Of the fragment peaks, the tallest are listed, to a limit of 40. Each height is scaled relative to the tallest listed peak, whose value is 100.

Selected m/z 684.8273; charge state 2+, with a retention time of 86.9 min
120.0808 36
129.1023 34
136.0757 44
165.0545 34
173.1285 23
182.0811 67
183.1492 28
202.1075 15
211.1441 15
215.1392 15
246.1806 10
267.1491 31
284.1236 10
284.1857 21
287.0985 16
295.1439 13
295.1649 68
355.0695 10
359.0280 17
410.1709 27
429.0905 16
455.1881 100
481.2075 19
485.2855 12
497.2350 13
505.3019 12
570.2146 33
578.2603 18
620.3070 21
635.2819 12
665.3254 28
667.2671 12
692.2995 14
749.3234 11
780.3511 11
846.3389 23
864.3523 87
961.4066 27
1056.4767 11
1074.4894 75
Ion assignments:
182.0811 → y1
295.1649 → y2
505.3019 → y4
295.1439 → b2
410.1709 → b3
578.2603 → b5
635.2819 → b6
692.2995 → b7
749.3234 → b8
864.3523 → b9
961.4066 → b10
1074.4894 → b11
846.3389 → b9-18
1056.4767 → b11-18
267.1491 → a2
183.1492 → PI-28 internal
211.1441 → PI internal
284.1236 → DPA internal
287.0985 → GGGD internal
455.1881 → PAGGGD internal
120.0808 → Imm-F
136.0757 → Imm-Y
Peptide matches:
1. FFDPAGGGDPILY | 0.99
Modified residues: none
Formula: C66H89N13O19
Matched intensity: 68%
Bond coverage: 10 of 12
Neutral mass: 1367.640 Da
Stretches of unproven order: P4-A5

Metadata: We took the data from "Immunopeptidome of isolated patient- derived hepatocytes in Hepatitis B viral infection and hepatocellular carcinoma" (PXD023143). The sample was sourced from Homo sapiens. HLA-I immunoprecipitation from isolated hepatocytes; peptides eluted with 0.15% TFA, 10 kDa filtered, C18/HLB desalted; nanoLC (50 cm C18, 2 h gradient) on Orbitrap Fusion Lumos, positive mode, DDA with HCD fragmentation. No protease was used to prepare these peptides. Acquisition: HCD on Orbitrap Fusion Lumos.